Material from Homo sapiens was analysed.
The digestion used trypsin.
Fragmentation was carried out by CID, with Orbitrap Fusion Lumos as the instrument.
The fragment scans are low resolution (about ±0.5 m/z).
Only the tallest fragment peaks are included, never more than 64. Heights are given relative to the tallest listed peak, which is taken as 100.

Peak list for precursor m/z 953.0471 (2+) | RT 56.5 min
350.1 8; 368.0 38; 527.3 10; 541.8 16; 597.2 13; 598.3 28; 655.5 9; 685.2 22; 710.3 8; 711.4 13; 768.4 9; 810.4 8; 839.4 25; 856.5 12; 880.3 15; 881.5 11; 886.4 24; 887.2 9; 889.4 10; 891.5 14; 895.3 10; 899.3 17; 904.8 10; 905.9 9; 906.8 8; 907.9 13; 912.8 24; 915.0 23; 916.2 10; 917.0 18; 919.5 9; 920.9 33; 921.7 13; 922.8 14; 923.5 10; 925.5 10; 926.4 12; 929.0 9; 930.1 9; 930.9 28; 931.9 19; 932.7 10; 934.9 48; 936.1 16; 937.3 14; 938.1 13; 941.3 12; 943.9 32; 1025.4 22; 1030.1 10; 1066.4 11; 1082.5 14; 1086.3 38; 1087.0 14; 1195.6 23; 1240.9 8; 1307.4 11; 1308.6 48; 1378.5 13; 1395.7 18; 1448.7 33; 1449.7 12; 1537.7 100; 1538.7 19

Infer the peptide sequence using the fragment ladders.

The precursor's neutral mass is 1904.080 Da, given m/z 953.0471 and charge 2+.

From a start of water plus a proton (19.018), the y ions read from the C-terminal end:
y? 368.0: +349.0 = a gap (could be W + Y, in either order)
y? 597.2: +229.2 = a gap (could be D + N, or Q + T, in either order)
y? 710.3: +113.1 = L/I
y? 880.3: +170.0 = a gap (could be A + V, or G + L/I, in either order)
y? 1066.4: +186.1 = W
y? 1307.4: +241.0 = a gap (could be L/I + Q, in either order)
y? 1378.5: +71.1 = A
MH+ exceeds the last y ion by 526.6, corresponding to a gap (could be C(+57.02) + H, after taking off the terminal +229.16, in either order)

b series, read from the N-terminus, beginning at a proton (1.007):
b? 527.3: +526.3 = a gap (could be C(+57.02) + H, after taking off the terminal +229.16, in either order)
b? 598.3: +71.0 = A
b? 711.4: +113.1 = L/I
b? 839.4: +128.0 = Q
b? 1025.4: +186.0 = W
b? 1082.5: +57.1 = G
b? 1195.6: +113.1 = L/I
b? 1308.6: +113.0 = L/I
b? 1395.7: +87.1 = S
b? 1537.7: +142.0 = maybe A + A
MH+ minus water minus the last b ion: 349.4 = a gap (could be W + Y, in either order)

Partial sequence: <526.3>ALQWGLLS<142.0><349.0>. Read L as L or I.

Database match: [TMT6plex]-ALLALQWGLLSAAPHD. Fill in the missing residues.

526.3 = [TMT6plex]-ALL (calculated 526.368)
142.0 = AA (calculated 142.074)
349.0 = PHD (calculated 349.139)
Total: 1904.072 Da calculated, 1904.080 Da from the precursor.

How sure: 0.99
Matched peaks:
b13 1537.7
b10 1308.6
y3 368.0
b12-18 1448.7
precursor-18^2+ 943.9
b4 598.3
b6 839.4
b9 1195.6
b7 1025.4
b13 isotope 1538.7
b11 1395.7
y9 880.3
b8 1082.5
b5 711.4
y13 1378.5
y6 597.2
y12 1307.4
y10 1066.4
y9 isotope 881.5
b3 527.3
y7 710.3